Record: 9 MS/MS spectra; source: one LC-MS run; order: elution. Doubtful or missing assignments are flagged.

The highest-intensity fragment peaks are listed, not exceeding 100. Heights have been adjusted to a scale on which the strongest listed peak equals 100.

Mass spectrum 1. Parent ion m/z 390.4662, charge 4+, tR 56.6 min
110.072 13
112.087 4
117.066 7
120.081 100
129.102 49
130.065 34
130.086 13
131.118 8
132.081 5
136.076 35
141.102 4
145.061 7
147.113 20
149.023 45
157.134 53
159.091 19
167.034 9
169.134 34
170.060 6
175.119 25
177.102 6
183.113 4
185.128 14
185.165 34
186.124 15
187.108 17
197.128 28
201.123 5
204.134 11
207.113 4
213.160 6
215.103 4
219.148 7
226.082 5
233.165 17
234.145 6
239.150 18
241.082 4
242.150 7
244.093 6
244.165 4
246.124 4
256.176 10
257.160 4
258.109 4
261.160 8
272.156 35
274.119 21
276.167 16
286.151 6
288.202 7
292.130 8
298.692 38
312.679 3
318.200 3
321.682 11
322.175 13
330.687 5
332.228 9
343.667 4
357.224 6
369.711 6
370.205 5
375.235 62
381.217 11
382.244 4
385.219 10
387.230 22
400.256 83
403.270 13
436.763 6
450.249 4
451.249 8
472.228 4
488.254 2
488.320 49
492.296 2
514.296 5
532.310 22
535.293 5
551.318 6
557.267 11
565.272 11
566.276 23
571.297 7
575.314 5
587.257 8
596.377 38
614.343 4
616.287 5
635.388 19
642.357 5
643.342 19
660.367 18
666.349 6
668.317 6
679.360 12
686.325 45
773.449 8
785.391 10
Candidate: VREWDVIQEAGKK picked at isotope +1 (confidence 0.98)
Theoretical neutral mass: 1556.8311 Da
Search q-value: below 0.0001
Protein: Ubiquitin carboxyl-terminal hydrolase (NEMVEDRAFT_v1g78936, A7REZ3)
Protein positions: 278-290
Measured neutral mass: 1557.836 Da (M+1 peak)
Residues the ladder does not order: V1-R2, G11-K12
Fragment ions: 147.113: y1, 332.228: y3, 403.270: y4, 532.310: y5, 660.367: y6, 330.687: y6++, 773.449: y7, 387.230: y7++, 436.763: y8++, 256.176: b2, 385.219: b3, 571.297: b4, 286.151: b4++, 686.325: b5, 343.667: b5++, 785.391: b6, 129.102: y1-H2O, 130.086: y1-NH3, 514.296: y5-H2O, 642.357: y6-H2O, 643.342: y6-NH3, 321.682: y6-H2O++, 322.175: y6-NH3++, 239.150: b2-NH3, 120.081: b2-NH3++, 668.317: b5-H2O, 357.224: a3, 257.160: int AGK, 258.109: int EAG, 472.228: int REW, 587.257: int REWD, 112.087: imm(R-NH3), 159.091: imm(W)

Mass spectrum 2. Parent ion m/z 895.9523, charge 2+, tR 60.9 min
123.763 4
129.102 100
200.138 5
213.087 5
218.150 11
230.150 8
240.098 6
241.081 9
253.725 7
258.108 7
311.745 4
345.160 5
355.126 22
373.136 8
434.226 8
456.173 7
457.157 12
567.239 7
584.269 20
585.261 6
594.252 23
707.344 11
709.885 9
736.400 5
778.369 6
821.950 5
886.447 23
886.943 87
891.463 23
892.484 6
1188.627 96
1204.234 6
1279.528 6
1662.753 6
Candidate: QEDTKPTVLAIC[Carbamidomethyl]SEAK picked at isotope +1 (confidence 0.99)
Theoretical neutral mass: 1788.8928 Da
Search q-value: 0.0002
Protein: Asparagine synthetase [glutamine-hydrolyzing] (NEMVEDRAFT_v1g163815, A7RXD3)
Protein positions: 149-164
Measured neutral mass: 1789.890 Da (M+1 peak)
Residues the ladder does not order: Q1-E2, T4-K5, P6-V8, S13-E14, A15-K16
Fragment ions: 218.150: y2, 434.226: y4, 594.252: y5, 707.344: y6, 778.369: y7, 891.463: y8, 1188.627: y11, 258.108: b2, 373.136: b3, 129.102: y1-H2O, 200.138: y2-H2O, 240.098: b2-H2O, 241.081: b2-NH3, 355.126: b3-H2O, 456.173: b4-H2O, 457.157: b4-NH3, 584.269: b5-H2O, 585.261: b5-NH3, 886.447: p-H2O++, 886.943: p-NH3++, 230.150: int TK, 345.160: int AIC[Carbamidomethyl]

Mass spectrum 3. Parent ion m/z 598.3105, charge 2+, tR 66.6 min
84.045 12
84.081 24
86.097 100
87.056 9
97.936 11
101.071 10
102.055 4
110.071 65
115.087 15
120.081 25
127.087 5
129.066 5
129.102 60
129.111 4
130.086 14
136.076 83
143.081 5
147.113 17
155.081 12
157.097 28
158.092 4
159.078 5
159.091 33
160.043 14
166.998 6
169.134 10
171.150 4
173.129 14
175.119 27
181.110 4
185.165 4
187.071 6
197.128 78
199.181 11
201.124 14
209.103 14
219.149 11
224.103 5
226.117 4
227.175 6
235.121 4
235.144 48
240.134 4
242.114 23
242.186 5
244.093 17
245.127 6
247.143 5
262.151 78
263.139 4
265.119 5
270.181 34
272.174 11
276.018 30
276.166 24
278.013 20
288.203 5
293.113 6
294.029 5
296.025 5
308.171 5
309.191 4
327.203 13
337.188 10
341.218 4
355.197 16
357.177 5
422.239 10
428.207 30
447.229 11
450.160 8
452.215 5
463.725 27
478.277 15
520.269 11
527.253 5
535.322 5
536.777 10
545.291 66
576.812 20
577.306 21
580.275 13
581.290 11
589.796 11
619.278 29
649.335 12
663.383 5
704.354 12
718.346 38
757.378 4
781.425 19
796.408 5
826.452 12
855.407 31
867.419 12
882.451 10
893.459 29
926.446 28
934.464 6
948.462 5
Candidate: [Carbamyl]-LIAHVNQDSR (confidence 0.85)
Theoretical neutral mass: 1194.6105 Da
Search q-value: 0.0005
Protein: Alpha-mannosidase (NEMVEDRAFT_v1g244860, A7SFA1)
Protein positions: 313-322
Measured neutral mass: 1194.606 Da
Residues the ladder does not order: N6-D8
Fragment ions: 175.119: y1, 262.151: y2, 619.278: y5, 718.346: y6, 855.407: y7, 428.207: y7++, 926.446: y8, 463.725: y8++, 520.269: y9++, 157.097: b1, 270.181: b2, 341.218: b3, 478.277: b4, 158.092: y1-NH3, 245.127: y2-NH3, 337.188: b6-H2O++, 129.102: a1, 242.186: a2, 589.796: p-NH3++, 308.171: int AHV, 84.045: imm(Q-NH3), 86.097: imm(L/I), 87.056: imm(N), 101.071: imm(Q), 110.071: imm(H)

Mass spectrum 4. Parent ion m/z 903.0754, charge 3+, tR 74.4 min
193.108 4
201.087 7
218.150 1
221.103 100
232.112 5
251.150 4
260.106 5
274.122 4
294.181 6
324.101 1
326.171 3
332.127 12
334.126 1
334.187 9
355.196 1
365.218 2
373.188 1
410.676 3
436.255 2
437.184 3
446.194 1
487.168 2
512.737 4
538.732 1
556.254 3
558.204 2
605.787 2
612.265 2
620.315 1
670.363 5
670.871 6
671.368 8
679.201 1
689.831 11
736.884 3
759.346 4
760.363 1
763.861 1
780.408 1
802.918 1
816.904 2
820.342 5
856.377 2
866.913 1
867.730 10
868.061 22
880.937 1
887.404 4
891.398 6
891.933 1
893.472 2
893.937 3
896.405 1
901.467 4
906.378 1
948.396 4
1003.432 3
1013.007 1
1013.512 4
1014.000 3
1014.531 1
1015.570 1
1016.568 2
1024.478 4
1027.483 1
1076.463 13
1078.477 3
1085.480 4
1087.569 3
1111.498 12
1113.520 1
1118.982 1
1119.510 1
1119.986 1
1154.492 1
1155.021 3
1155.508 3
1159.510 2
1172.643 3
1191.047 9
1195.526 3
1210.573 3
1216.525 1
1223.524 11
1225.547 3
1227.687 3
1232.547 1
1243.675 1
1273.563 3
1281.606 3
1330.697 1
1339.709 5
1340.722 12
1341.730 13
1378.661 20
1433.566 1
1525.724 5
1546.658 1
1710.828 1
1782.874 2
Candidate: none found
Measured neutral mass: 2706.204 Da

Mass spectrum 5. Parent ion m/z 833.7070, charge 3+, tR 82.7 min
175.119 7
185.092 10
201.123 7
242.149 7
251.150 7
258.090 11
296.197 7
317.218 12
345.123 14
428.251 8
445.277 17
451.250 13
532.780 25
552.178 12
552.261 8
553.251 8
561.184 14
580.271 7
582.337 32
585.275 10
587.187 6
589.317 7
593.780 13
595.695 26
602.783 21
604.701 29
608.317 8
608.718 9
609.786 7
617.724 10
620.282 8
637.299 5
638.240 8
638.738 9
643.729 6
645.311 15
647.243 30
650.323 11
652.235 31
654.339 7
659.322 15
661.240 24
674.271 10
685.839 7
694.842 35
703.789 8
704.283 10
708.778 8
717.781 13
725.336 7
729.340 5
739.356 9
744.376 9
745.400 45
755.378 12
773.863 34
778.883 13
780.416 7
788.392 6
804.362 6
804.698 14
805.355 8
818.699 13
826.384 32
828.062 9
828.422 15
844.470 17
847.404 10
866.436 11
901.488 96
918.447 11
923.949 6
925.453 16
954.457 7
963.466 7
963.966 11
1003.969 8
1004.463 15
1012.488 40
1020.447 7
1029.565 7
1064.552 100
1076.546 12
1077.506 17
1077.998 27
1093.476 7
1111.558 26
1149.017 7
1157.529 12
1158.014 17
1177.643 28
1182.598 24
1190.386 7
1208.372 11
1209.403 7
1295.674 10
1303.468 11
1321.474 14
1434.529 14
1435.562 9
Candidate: SPC[Carbamidomethyl]FC[Carbamidomethyl]DHC[Carbamidomethyl]GSLLYGVYHQGLK picked at isotope +1 (confidence 0.99)
Theoretical neutral mass: 2497.0977 Da
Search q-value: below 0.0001
Protein: protein kinase C (NEMVEDRAFT_v1g93932, A7RUL8)
Protein positions: 12-32
Measured neutral mass: 2498.099 Da (M+1 peak)
Residues the ladder does not order: H7-G9, G19-K21
Fragment ions: 317.218: y3, 445.277: y4, 582.337: y5, 745.400: y6, 844.470: y7, 901.488: y8, 451.250: y8++, 1064.552: y9, 532.780: y9++, 1177.643: y10, 589.317: y10++, 866.436: y15++, 923.949: y16++, 1003.969: y17++, 1077.506: y18++, 804.362: y20+++, 185.092: b2, 345.123: b3, 561.184: b9++, 604.701: b10++, 1321.474: b11, 661.240: b11++, 717.781: b12++, 428.251: y4-NH3, 552.178: b9-H2O++, 1190.386: b10-H2O, 595.695: b10-H2O++, 1303.468: b11-H2O, 652.235: b11-H2O++, 708.778: b12-H2O++, 201.123: int SL, 258.090: int PC[Carbamidomethyl], 804.698: y20+++ M+1, 1004.463: y17++ M+1, 1077.998: y18++ M+1

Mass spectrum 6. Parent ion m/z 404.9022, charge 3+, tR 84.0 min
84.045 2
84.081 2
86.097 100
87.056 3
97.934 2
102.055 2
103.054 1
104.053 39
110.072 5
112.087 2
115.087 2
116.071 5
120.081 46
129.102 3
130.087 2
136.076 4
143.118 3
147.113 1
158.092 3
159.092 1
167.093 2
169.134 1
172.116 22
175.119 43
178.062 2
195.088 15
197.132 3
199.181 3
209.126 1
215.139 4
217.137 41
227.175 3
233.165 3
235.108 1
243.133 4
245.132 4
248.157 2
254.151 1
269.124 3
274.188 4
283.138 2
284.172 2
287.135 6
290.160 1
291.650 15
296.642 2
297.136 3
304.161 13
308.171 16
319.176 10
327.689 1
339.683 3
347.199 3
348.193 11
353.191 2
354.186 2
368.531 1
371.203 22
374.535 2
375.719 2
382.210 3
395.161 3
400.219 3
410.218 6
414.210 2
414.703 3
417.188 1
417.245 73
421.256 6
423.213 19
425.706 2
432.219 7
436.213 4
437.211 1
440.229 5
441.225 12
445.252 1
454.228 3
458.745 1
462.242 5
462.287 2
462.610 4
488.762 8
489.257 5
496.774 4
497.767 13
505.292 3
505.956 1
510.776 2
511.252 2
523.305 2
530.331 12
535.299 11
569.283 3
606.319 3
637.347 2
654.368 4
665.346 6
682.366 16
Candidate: GHLLNFIIER picked at isotope +1 (confidence 0.99)
Theoretical neutral mass: 1210.6822 Da
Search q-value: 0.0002
Protein: cystathionine beta-synthase (NEMVEDRAFT_v1g165248, A7S1D2)
Protein positions: 515-524
Measured neutral mass: 1211.685 Da (M+1 peak)
Residues the ladder does not order: G1-H2
Fragment ions: 175.119: y1, 304.161: y2, 417.245: y3, 209.126: y3++, 530.331: y4, 195.088: b2, 308.171: b3, 421.256: b4, 535.299: b5, 682.366: b6, 158.092: y1-NH3, 287.135: y2-NH3, 400.219: y3-NH3, 290.160: b3-H2O, 665.346: b6-NH3, 510.776: b9-NH3++, 167.093: a2, 654.368: a6, 199.181: int LL-CO, 215.139: int IE-CO, 227.175: int LL, 243.133: int IE, 84.045: imm(E-H2O), 86.097: imm(L/I), 87.056: imm(N), 102.055: imm(E), 110.072: imm(H), 112.087: imm(R-NH3), 120.081: imm(F)

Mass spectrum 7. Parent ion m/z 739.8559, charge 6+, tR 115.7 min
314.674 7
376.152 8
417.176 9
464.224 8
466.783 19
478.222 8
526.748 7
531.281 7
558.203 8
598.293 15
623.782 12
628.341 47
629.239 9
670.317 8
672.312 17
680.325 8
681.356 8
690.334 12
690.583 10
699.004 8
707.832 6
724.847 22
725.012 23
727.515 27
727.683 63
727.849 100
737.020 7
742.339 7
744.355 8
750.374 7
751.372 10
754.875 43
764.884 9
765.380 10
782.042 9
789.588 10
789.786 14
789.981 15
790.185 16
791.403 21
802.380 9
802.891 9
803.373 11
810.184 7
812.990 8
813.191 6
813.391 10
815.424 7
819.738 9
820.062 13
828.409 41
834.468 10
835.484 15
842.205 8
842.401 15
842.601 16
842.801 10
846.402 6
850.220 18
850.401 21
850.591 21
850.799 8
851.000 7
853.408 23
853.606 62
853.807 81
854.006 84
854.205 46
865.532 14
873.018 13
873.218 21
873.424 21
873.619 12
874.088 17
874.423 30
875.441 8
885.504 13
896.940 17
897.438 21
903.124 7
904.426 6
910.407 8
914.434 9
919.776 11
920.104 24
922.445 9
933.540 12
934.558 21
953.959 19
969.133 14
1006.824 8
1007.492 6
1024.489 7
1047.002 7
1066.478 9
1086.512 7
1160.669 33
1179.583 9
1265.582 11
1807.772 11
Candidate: APGFDDRHNLYQLFHYLNHWNHFGSC[Carbamidomethyl]YRPAALNIMR picked at isotope +3 (confidence 0.65) or APGFDDRHNLYQLFHYLN[Deamidated]HWNHFGSC[Carbamidomethyl]YRPAALNIMR picked at isotope +2 (confidence 0.15)
A deamidated peptide is hard to tell from a heavier isotope of the unmodified one.
Protein: protein-ribulosamine 3-kinase (NEMVEDRAFT_v1g166358, A7S4K9)
Protein positions: 266-301
Measured neutral mass: 4433.092 Da (M+3 peak)
Fragment ions, assuming the first: 885.504: y8, 754.875: y13++, 828.409: y14++, 896.940: y15++, 598.293: y15+++, 953.959: y16++, 1047.002: y17++, 782.042: y19+++, 819.738: y20+++, 874.088: y21+++, 919.776: y22+++, 727.515: y35^6, 707.832: b12++, 842.401: b20+++, 897.438: b15-H2O++, 727.683: y35^6 M+1, 727.849: y35^6 M+2, 874.423: y21+++ M+1, 920.104: y22+++ M+1

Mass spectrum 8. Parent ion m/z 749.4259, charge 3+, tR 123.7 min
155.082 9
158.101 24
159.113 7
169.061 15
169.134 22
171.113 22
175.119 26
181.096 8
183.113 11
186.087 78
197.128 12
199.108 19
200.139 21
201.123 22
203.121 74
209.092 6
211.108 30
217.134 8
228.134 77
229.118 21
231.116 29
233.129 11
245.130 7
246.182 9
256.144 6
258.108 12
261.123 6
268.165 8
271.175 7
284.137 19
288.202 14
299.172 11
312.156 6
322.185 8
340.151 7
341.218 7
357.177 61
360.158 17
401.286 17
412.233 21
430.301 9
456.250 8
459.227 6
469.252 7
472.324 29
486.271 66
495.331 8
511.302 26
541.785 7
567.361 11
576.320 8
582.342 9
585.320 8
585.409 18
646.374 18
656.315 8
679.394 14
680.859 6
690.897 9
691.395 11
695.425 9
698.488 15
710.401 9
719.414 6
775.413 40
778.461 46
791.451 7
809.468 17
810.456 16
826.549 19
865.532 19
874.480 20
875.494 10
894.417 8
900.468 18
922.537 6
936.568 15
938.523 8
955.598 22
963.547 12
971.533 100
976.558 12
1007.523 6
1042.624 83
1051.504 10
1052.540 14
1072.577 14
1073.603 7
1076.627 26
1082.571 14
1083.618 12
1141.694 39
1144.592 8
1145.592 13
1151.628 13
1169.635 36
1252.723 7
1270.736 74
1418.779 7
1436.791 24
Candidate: ANIPWKVPGLPTPVENMILR picked at isotope +1 (confidence 0.99)
Theoretical neutral mass: 2244.2453 Da
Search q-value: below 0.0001
Protein: MPN domain-containing protein (NEMVEDRAFT_v1g185061, A7S335)
Protein positions: 661-680
Measured neutral mass: 2245.256 Da (M+1 peak)
Residues the ladder does not order: A1-N2, P4-K6, P8-G9, N16-M17
Fragment ions: 175.119: y1, 288.202: y2, 401.286: y3, 646.374: y5, 775.413: y6, 874.480: y7, 971.533: y8, 486.271: y8++, 1072.577: y9, 1169.635: y10, 585.320: y10++, 1436.791: y13, 186.087: b2, 299.172: b3, 710.401: b6, 809.468: b7, 963.547: b9, 1076.627: b10, 1151.628: y10-H2O, 576.320: y10-H2O++, 1418.779: y13-H2O, 169.061: b2-NH3, 791.451: b7-H2O, 271.175: a3, 268.165: int PGL, 412.233: int PWK, 511.302: int PWKV

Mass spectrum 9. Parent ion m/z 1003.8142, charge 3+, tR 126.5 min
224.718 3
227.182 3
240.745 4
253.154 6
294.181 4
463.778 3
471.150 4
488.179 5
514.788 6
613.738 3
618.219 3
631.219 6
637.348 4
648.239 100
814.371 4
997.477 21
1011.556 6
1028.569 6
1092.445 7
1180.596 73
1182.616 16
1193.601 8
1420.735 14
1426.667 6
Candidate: RC[Carbamidomethyl]ESDPEAFIGIAC[Carbamidomethyl]EMIPLEVVC[Carbamidomethyl]RR picked at isotope +2 (confidence 0.60)
Measured neutral mass: 3008.421 Da (M+2 peak)
Fragment ions: 1028.569: y8, 514.788: y8++, 1180.596: y20++, 648.239: b5, 1092.445: b9, 631.219: b5-NH3, 997.477: p-NH3+++

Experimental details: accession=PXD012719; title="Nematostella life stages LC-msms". Taxonomy: Nematostella vectensis. The study compares proteomes, especially toxin abundances, across life stages of the sea anemone Nematostella vectensis. Unfertilized eggs (4 replicates) were re-run separately from other stages to avoid carry-over of abundant adult toxins, and one adult female sample was re-run for comparability with the earlier dataset. The peptides result from digestion with trypsin. Fragmentation: HCD; instrument: Q Exactive.